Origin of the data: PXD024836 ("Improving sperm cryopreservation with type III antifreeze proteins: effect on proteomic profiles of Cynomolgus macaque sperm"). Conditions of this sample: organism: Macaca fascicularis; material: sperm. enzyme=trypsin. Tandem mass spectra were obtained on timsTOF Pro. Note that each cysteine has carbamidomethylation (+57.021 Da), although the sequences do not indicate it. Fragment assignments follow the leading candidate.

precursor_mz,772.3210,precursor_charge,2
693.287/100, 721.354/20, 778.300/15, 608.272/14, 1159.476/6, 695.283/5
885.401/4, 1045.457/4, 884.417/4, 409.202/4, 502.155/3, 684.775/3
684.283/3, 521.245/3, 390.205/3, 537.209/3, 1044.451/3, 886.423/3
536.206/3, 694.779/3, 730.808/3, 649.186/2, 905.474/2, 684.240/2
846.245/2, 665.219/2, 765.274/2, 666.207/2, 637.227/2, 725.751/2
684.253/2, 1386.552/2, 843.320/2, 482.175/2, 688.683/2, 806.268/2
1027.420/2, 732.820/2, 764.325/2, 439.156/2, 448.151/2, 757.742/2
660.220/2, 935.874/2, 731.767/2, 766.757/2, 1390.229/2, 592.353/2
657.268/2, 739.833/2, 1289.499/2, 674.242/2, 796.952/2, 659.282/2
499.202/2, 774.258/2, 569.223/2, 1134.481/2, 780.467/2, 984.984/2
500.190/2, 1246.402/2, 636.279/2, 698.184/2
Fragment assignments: y3 +NTR = 390.205; y4 +M = 521.245; y5 +S = 608.272; y6 +I = 721.354; y7 +Y = 884.417; y8 +C = 1044.451; y9 +D = 1159.476; y11 2+ +PE = 693.287; b5 = 500.190; b6 +C = 660.220; y8-NH3 = 1027.420; y11-H2O 2+ = 684.283; y11-NH3 2+ = 684.775; b5-H2O = 482.175; int(PEDC) = 502.155; int(PEDCY) = 665.219; int(PEDCYI) = 778.300
Likeliest peptide: SAPEDCYISMNTR [very strong]
Modified residues: only the fixed ones
Chemical formula: C62H98N18O24S2
Intensity explained: 64%
Order not shown by the fragments: S1-A2, P3-E4, N11-R13